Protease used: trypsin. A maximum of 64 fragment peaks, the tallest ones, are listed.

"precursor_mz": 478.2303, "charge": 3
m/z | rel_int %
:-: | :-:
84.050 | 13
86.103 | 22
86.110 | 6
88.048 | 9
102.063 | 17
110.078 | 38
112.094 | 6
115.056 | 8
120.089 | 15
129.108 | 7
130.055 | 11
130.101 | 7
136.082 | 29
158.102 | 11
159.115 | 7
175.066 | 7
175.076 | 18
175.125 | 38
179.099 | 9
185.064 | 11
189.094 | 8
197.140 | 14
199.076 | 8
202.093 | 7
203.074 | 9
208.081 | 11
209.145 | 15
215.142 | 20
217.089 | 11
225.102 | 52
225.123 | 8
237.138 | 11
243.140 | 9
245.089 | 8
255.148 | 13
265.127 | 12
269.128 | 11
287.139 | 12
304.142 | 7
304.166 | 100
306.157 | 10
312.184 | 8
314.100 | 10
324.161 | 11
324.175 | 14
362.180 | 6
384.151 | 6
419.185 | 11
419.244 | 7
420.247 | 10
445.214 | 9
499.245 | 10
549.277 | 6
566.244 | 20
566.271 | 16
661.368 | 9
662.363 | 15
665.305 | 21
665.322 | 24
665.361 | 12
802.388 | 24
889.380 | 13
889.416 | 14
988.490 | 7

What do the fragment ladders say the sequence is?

Converting the precursor at m/z 478.2303 (3+) to neutral mass gives 1431.669 Da.

From a start of water plus a proton (19.018), the y ions read from the C-terminal end:
y1 175.125: +156.107 = R
y2 304.166: +129.041 = E
y3 419.185: +115.019 = D
y4 566.244: +147.059 = F
y5 665.322: +99.078 = V
y6 802.388: +137.066 = H
y7 889.416: +87.028 = S
y8 988.490: +99.074 = V
Remaining mass between the last y ion and MH+: 444.19 = residues not identified by this step

Partial sequence: [gap 444.19]VSHVFDER.

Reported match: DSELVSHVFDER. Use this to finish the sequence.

444.19 = DSEL (calculated 444.186)
Whole peptide: calculated 1431.663 Da, measured 1431.669.

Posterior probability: 99%
Fragment ions: y1 (175.125); y2 (304.166); y3 (419.185); y4 (566.244); y5 (665.322); y6 (802.388); y7 (889.416); y7++ (445.214); y8 (988.490); b2 (203.074); y2-NH3 (287.139); y5-H2O++ (324.161); b3-H2O (314.100); a2 (175.076)